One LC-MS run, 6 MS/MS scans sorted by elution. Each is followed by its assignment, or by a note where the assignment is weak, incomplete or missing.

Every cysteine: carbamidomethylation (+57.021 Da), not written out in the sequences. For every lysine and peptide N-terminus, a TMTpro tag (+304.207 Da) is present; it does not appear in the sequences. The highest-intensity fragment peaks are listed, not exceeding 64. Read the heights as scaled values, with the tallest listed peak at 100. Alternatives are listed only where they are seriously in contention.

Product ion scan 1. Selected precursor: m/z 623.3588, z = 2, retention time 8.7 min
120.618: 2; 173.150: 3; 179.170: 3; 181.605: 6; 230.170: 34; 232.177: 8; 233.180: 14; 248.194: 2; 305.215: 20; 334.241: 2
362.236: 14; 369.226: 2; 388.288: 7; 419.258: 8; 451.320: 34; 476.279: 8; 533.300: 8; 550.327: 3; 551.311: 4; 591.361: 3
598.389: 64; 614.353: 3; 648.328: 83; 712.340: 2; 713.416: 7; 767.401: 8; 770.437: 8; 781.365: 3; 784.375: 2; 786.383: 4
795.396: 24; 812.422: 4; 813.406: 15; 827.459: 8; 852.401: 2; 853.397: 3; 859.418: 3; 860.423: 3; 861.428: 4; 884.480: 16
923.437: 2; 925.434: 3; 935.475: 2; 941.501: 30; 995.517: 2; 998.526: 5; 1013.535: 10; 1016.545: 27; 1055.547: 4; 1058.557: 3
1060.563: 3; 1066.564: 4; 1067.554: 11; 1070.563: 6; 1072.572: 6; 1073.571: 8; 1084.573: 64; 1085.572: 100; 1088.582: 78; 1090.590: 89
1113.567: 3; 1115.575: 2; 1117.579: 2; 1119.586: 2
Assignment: GGGGDFK
Assignment confidence: very strong, 99%
Assigned peaks: 305.215: intact tag, 334.241: a1, 362.236: b1, 419.258: b2, 451.320: y1, 476.279: b3, 533.300: b4, 598.389: y2, 614.353: p-H2O^2, 648.328: b5, 713.416: y3, 767.401: a6, 770.437: y4, 795.396: b6, 827.459: y5, 884.480: y6

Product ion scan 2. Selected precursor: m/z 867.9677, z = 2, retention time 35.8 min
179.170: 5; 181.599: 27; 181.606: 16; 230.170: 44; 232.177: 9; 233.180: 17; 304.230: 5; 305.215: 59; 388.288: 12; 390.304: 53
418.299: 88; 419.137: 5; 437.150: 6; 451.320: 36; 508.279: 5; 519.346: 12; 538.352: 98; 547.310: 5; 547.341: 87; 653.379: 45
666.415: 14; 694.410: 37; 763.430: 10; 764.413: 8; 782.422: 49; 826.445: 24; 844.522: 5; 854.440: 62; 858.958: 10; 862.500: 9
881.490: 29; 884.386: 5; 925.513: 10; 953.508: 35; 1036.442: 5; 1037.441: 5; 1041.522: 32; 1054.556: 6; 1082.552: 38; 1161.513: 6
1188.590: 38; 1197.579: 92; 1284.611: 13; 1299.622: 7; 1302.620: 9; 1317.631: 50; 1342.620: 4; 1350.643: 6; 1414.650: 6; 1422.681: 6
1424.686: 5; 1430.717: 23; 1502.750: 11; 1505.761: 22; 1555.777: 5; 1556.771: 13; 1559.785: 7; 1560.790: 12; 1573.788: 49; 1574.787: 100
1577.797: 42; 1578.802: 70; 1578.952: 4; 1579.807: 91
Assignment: IEFCVEDSK
Assignment confidence: very strong, 99%
Assigned peaks: 305.215: intact tag, 390.304: a1, 418.299: b1, 419.137: int EFC-H2O, 437.150: int EFC, 451.320: y1, 519.346: a2, 538.352: y2, 547.341: b2, 653.379: y3, 666.415: a3, 694.410: b3, 764.413: y4-H2O, 782.422: y4, 826.445: a4, 854.440: b4, 858.958: p-H2O^2, 881.490: y5, 925.513: a5, 953.508: b5, 1041.522: y6, 1054.556: a6, 1082.552: b6, 1188.590: y7, 1197.579: b7, 1284.611: b8, 1299.622: y8-H2O, 1317.631: y8

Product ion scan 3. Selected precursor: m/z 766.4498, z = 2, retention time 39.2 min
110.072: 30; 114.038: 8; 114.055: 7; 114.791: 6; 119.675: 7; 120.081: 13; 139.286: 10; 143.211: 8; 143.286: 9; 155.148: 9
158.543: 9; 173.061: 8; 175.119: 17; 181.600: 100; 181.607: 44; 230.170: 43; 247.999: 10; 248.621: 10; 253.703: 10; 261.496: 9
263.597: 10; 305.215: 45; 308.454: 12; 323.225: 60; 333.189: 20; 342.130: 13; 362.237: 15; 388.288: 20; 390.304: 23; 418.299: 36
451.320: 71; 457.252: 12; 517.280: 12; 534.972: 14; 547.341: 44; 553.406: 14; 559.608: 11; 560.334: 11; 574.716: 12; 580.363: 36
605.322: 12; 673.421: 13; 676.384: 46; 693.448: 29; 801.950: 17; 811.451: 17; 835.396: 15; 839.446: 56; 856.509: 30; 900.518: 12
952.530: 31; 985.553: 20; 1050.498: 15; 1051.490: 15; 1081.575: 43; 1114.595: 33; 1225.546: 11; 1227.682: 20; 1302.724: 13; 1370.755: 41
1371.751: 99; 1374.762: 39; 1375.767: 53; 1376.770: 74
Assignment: LEEYLEK
Assignment confidence: very strong, 99%
Assigned peaks: 305.215: intact tag, 390.304: a1, 418.299: b1, 451.320: y1, 547.341: b2, 580.363: y2, 676.384: b3, 693.448: y3, 811.451: a4, 839.446: b4, 856.509: y4, 952.530: b5, 985.553: y5, 1081.575: b6, 1114.595: y6

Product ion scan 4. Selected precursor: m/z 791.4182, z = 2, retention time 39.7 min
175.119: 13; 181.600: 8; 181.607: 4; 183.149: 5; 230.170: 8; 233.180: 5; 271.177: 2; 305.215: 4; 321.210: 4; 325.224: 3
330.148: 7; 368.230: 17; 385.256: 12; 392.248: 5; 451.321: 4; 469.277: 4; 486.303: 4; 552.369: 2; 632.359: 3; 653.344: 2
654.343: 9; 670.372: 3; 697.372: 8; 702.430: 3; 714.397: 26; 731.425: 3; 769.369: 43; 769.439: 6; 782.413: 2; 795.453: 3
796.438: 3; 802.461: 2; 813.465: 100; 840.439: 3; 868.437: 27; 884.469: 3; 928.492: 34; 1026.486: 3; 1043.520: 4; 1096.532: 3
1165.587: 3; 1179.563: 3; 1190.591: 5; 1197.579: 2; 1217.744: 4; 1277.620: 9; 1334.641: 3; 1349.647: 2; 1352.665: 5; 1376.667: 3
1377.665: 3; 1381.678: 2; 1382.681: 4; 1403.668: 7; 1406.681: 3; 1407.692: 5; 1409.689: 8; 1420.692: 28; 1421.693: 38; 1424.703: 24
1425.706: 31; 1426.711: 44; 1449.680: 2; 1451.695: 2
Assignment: SFDDVPMTPLR
Assignment confidence: very strong, 99%
Assigned peaks: 175.119: y1, 271.177: y2-NH3, 305.215: intact tag, 330.148: int PMT, 368.230: y3-NH3, 385.256: y3, 392.248: b1, 469.277: y4-NH3, 486.303: y4, 654.343: b3, 697.372: y6-NH3, 714.397: y6, 769.369: b4, 782.413: p-H2O^2, 795.453: y7-H2O, 796.438: y7-NH3, 813.465: y7, 840.439: a5, 868.437: b5, 928.492: y8, 1026.486: y9-NH3, 1043.520: y9, 1096.532: b7, 1179.563: b8-H2O, 1190.591: y10, 1197.579: b8

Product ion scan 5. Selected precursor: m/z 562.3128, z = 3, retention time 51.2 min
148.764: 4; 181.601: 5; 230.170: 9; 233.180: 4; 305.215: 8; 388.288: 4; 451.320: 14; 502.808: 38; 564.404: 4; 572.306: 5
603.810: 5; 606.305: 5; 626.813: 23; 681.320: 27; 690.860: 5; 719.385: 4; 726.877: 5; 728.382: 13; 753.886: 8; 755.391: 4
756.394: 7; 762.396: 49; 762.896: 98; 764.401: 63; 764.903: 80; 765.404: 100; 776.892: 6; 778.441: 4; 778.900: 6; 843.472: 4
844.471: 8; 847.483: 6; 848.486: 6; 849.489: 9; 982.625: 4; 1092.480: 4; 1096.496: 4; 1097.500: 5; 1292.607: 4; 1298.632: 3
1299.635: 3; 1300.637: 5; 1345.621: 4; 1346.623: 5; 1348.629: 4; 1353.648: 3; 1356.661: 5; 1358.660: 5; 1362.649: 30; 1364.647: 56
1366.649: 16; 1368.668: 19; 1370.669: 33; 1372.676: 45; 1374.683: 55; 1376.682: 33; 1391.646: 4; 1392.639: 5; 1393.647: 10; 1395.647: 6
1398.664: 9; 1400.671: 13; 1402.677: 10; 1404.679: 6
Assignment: unidentified

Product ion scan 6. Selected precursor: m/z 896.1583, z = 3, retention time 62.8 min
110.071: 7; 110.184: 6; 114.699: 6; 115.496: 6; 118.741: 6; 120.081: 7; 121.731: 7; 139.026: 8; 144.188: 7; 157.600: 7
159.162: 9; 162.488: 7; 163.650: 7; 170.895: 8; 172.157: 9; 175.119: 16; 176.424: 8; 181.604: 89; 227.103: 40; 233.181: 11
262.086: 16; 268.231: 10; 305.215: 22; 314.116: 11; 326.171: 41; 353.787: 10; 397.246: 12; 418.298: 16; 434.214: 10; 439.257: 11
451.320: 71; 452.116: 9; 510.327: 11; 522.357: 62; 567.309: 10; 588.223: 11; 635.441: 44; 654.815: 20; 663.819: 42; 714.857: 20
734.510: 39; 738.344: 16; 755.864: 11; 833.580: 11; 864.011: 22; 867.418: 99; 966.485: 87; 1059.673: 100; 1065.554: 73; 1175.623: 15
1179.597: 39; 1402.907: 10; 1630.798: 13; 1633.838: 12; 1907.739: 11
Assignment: TW(diox)GADVVNM(ox)TTVPEVVLAK
Assignment confidence: strong, 85%
Alternative assignments: anything else (very weak, 15%)
Assigned peaks: 227.103: int PE, 262.086: int NM(ox), 305.215: intact tag, 326.171: int VPE, 451.320: y1, 522.357: y2, 635.441: y3, 734.510: y4, 833.580: y5, 867.418: b5, 966.485: b6, 1059.673: y7, 1065.554: b7, 1179.597: b8

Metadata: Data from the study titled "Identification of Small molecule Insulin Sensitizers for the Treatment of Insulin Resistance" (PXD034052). The analysed material came from Mus musculus. Sample conditions: multiplex: pooled TMTpro-16plex channels of mixed experimental conditions. Proteins were cut into peptides with trypsin. How were the spectra acquired? On Orbitrap Eclipse, using HCD.